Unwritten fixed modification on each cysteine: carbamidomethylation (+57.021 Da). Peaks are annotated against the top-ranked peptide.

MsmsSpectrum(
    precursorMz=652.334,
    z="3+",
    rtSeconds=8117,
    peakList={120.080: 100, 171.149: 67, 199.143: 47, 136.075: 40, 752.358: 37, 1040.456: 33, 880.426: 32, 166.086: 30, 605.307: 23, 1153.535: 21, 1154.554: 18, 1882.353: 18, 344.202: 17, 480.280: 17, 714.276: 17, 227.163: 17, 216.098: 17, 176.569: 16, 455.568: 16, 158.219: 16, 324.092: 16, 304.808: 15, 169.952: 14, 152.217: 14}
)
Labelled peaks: 120.080: immonium F, 166.086: y1, 171.149: a2, 199.143: b2, 216.098: internal-NT, 605.307: y5, 752.358: y6, 880.426: y7, 1040.456: y8, 1153.535: y9
Ranking:
- VVFLNTQLCQFRPDAF (confidence 90%)
Chemical formula: C90H135N23O24S | Matched intensity: 62% | Protein: Carboxypeptidase N subunit 2 (CPN2, P22792) | Position in protein: 78-93 | Taxon: Homo sapiens | Cleavage: one end was not made by the enzyme | Order not fixed by the main ion series: F3-Q7, R12-A15

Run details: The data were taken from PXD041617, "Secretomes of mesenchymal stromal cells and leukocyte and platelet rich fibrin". Sample organism: Homo sapiens. Sample conditions: material: L-PRF conditioned medium; extract: conditioned medium, 3 kDa ultrafiltration. The proteins had been digested by trypsin. The instrument was LTQ Orbitrap Elite, and the fragmentation method was HCD.